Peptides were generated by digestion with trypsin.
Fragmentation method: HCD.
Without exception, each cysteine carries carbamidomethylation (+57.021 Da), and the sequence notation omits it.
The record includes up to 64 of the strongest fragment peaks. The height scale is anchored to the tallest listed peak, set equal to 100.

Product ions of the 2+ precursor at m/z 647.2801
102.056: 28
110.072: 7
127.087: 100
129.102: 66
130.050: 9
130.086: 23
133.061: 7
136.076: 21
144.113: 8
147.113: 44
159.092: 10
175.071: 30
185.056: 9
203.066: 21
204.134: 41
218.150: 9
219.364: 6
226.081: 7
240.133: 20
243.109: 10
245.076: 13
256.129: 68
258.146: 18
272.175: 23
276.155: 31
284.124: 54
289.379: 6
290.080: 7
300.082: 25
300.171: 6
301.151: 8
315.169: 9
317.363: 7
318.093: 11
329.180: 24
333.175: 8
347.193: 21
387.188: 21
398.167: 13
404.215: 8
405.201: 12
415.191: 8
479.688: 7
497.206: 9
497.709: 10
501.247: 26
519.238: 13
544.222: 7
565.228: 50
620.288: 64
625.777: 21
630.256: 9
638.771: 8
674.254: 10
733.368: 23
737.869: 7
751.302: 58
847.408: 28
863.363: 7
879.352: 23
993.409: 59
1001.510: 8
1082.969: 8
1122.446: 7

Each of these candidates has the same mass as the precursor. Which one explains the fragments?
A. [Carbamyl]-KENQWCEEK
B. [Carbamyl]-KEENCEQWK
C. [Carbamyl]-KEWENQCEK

Candidate A, [Carbamyl]-KENQWCEEK. Counting the matched b and y ions gives 11 for A, 5 for B and 6 for C.

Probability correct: 0.99
Peak labels:
mz,ion
147.113,y1 +K
276.155,y2 +E
405.201,y3 +E
565.228,y4 +C
751.302,y5 +W
879.352,y6 +Q
993.409,y7 +N
497.206,y7++
1122.446,y8 +E
301.151,b2 +[Carbamyl]-KE
415.191,b3 +N
129.102,y1-H2O
130.086,y1-NH3
258.146,y2-H2O
387.188,y3-H2O
284.124,b2-NH3
398.167,b3-NH3
144.113,a1
638.771,prec-NH3++
102.056,imm. E
159.092,imm. W
497.709,y7++ 13C